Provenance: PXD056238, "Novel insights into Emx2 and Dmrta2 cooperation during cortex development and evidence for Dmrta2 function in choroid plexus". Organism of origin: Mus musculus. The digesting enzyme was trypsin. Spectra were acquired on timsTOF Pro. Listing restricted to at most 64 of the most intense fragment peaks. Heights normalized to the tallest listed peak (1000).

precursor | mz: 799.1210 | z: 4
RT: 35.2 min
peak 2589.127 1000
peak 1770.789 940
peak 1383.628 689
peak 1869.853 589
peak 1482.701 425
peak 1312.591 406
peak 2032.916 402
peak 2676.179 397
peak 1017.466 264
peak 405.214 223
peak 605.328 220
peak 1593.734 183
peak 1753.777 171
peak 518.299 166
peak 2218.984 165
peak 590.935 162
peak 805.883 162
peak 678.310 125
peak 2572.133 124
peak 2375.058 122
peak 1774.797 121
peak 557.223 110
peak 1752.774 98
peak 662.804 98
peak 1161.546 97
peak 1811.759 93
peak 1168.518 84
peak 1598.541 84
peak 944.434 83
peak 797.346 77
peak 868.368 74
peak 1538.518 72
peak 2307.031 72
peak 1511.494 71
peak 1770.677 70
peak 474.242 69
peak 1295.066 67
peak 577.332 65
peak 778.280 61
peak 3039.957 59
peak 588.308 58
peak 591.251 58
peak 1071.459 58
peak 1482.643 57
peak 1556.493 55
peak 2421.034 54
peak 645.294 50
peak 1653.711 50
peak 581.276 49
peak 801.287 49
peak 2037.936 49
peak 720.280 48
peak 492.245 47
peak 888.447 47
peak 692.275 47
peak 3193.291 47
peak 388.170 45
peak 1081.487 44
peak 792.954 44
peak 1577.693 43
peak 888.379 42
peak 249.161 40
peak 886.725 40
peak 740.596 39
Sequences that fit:
1. LYQLSPADSGEYVC(cam)QVAGSSHPEHEASFK (0.99)
Modifications: carbamidomethylation on C14
Formula: C139H205N37O48S
Monoisotopic mass: 3192.4458 Da
Error: +2.8 ppm
Explained intensity: 75%
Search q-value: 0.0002
Protein: Basement membrane-specific heparan sulfate proteoglycan core protein (Hspg2, Q05793)
Position in protein: 2300-2328
Taxon: Mus musculus
Observed mass: 3192.455 Da
Stretches of unproven order: L1-Q3, P6-A7, G10-E11, G18-H21, P22-K29
Assigned peaks:
peak 2589.127 1000 y24
peak 1770.789 940 y16
peak 1383.628 689 y13
peak 1869.853 589 y17
peak 1482.701 425 y14
peak 1312.591 406 y12
peak 2032.916 402 y18
peak 2676.179 397 y25
peak 1017.466 264 n/a
peak 405.214 223 b3
peak 605.328 220 b5
peak 1593.734 183 y15-NH3
peak 1753.777 171 y16-NH3
peak 518.299 166 b4
peak 2218.984 165 y20
peak 590.935 162 y16(3+)
peak 805.883 162 y15(2+)
peak 678.310 125 y18(3+)
peak 2572.133 124 y24-NH3
peak 2375.058 122 n/a
peak 1774.797 121 n/a
peak 557.223 110 int. PADSGE
peak 1752.774 98 y16-H2O
peak 662.804 98 n/a
peak 1161.546 97 b11
peak 1811.759 93 n/a
peak 1168.518 84 n/a
peak 1598.541 84 n/a
peak 944.434 83 y8
peak 797.346 77 n/a
peak 868.368 74 n/a
peak 1538.518 72 n/a
peak 2307.031 72 n/a
peak 1511.494 71 n/a
peak 1770.677 70 n/a
peak 474.242 69 n/a
peak 1295.066 67 y24(2+)
peak 577.332 65 a5
peak 778.280 61 n/a
peak 3039.957 59 n/a
peak 588.308 58 b5-NH3
peak 591.251 58 n/a
peak 1071.459 58 n/a
peak 1482.643 57 n/a
peak 1556.493 55 n/a
peak 2421.034 54 y22
peak 645.294 50 n/a
peak 1653.711 50 n/a
peak 581.276 49 n/a
peak 801.287 49 n/a
peak 2037.936 49 n/a
peak 720.280 48 n/a
peak 492.245 47 int. YQLS
peak 888.447 47 b8
peak 692.275 47 n/a
peak 3193.291 47 n/a
peak 388.170 45 n/a
peak 1081.487 44 n/a
peak 792.954 44 n/a
peak 1577.693 43 n/a
peak 888.379 42 n/a
peak 249.161 40 a2
peak 886.725 40 n/a
peak 740.596 39 n/a